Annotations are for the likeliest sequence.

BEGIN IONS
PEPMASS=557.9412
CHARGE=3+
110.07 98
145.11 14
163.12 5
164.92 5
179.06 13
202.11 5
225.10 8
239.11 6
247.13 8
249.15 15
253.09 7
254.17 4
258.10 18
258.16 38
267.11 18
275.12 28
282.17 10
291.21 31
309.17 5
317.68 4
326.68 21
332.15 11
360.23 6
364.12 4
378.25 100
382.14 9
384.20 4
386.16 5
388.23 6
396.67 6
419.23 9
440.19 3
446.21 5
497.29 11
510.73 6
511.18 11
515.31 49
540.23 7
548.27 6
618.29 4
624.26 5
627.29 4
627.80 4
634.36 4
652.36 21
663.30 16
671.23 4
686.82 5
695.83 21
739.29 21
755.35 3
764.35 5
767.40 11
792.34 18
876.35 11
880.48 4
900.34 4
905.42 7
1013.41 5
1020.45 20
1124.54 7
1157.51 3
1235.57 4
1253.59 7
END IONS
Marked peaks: H immonium at 110.07, cleaved tag at 145.11, internal HS at 225.10, internal HE-CO at 239.11, internal HH-CO at 247.13, y3-H2O++ at 249.15, internal DH at 253.09, a1 at 254.17, y3++ at 258.16, internal HE at 267.11, internal HH at 275.12, b1 at 282.17, y1 at 291.21, y4-H2O++ at 317.68, y4++ at 326.68, b4++ at 332.15, y2-H2O at 360.23, internal HED-H2O at 364.12, y2 at 378.25, internal HED at 382.14, y5++ at 384.20, b5++ at 396.67, b2 at 419.23, y3-H2O at 497.29, b7++ at 510.73, internal HEDE at 511.18, y3 at 515.31, b3 at 548.27, y9-H2O++ at 618.29, y9++ at 627.29, y9++ isotope at 627.80, y4-H2O at 634.36, y4 at 652.36, b4 at 663.30, y10-H2O++ at 686.82, y10++ at 695.83, y5 at 767.40, b5 at 792.34, y6 at 880.48, b6 at 905.42, b7 at 1020.45, y8 at 1124.54, b8 at 1157.51, y9-H2O at 1235.57, y9 at 1253.59
Call: [+144.1021]-HHEDEIDHHSK[+144.1021]
P(correct): 99%
Modified residues: an iTRAQ 4-plex tag on the N-terminus and an iTRAQ 4-plex tag on K11
Formula: C65[13C]6H106N22[15N]2O23
Calculated mass: 1670.8005 Da
Error: +0.8 ppm
Share of listed intensity explained: 84%
Species: Mus musculus
Neutral mass: 1670.802 Da
Residues whose order the peaks leave open: none

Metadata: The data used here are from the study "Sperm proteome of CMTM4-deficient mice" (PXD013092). The sample originates from Mus musculus. Experimental condition: material: sperm; itraq mix: Cmtm4 knockout and wild type. Proteolysis was carried out with trypsin. The mass spectrometer was Q Exactive.